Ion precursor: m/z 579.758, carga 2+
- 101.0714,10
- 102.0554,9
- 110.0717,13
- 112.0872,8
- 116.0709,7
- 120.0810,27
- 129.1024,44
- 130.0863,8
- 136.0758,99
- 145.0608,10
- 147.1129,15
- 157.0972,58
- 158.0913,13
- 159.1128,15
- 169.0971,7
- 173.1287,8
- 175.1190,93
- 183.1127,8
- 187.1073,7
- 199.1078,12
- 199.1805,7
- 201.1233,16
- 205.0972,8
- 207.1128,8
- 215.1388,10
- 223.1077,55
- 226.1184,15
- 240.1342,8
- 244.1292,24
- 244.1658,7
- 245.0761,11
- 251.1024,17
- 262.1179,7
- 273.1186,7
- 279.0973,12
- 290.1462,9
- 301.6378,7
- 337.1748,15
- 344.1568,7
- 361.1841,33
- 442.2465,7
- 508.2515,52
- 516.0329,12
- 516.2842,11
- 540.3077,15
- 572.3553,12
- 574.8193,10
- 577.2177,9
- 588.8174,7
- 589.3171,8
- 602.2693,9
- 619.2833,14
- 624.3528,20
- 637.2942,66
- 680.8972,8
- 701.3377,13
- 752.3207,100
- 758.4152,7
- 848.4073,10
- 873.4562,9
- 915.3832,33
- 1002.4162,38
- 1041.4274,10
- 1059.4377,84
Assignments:
y1	175.1190
y2	290.1462
y3	361.1841
y4	508.2515
y5	637.2942
y6	752.3207
y7	915.3832
y8	1002.4162
y9	1059.4377
b2	157.0972
b3	244.1292
y1-NH3	158.0913
y2-NH3	273.1186
y3-NH3	344.1568
y5-H2O	619.2833
y9-H2O	1041.4274
b3-H2O	226.1184
a2	129.1024
GS internal	145.0608
SY-CO internal	223.1077
DE internal	245.0761
SY internal	251.1024
YD internal	279.0973
imm. E	102.0554
imm. R-NH3	112.0872
imm. F	120.0810
imm. Y	136.0758
Candidate: VGSYDEFADR
P(correct): 99%
Other contenders: none in contention
Mods: none
Elemental formula: C50H71N13O19
Theoretical neutral mass: 1157.4989 Da
Explained intensity: 72%
Bonds covered: 9 of 9

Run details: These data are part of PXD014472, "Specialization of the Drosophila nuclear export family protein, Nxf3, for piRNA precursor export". Source organism: Drosophila melanogaster. Recorded for this sample: strain: w1118; material: ovary; genotype: wild type (control); time: 3-5 days old; treatment: Nxf3 immunoprecipitation; extract: anti-Nxf3 immunoprecipitate, on-bead trypsin digest. Enzyme used for proteolysis: trypsin. These are HCD spectra acquired on Q Exactive HF.